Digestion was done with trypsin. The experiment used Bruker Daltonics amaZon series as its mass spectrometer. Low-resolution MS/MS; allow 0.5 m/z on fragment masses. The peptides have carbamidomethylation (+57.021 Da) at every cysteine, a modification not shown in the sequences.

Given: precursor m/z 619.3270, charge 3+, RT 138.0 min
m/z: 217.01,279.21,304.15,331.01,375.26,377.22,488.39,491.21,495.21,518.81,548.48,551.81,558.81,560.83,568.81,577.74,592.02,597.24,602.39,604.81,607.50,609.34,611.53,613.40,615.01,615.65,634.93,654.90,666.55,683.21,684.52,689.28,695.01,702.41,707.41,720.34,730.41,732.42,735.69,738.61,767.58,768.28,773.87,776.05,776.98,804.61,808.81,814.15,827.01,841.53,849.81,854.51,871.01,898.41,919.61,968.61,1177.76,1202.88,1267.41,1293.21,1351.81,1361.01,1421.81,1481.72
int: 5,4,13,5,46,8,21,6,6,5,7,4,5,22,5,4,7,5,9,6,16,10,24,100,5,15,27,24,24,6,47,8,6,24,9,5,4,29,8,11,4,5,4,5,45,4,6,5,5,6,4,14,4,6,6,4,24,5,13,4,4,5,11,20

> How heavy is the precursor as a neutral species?
Neutral mass: 1854.959 Da; formula: (m/z − 1.00728) × 3.

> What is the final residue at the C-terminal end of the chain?
Residue: arginine (R).

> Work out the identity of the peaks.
[(304.15, "y2 +ER"), (375.26, "y3 +A"), (488.39, "y4 +L"), (702.41, "y6 +LT"), (560.83, "y10 2+"), (611.53, "y11 2+ +T"), (654.90, "y12 2+ +S"), (1421.81, "y13 +L"), (217.01, "b2 +TD"), (577.74, "b11 2+"), (1267.41, "b12 +L"), (1481.72, "b14 +TL"), (776.98, "b15 2+ +A"), (841.53, "b16 2+ +E"), (551.81, "y10-H2O 2+"), (602.39, "y11-H2O 2+"), (776.05, "y14-H2O 2+"), (568.81, "b11-H2O 2+"), (732.42, "b14-H2O 2+"), (684.52, "b13 2+ or y6-H2O"), (613.40, "prec-H2O 3+")]

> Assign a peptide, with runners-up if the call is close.
TDAFLSTPSYALTLAER
How sure: 99%

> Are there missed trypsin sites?
None present.

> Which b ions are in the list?
b2, b11, b12, b14, b15 and b16.

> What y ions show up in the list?
y2, y3, y4, y6, y10, y11, y12 and y13.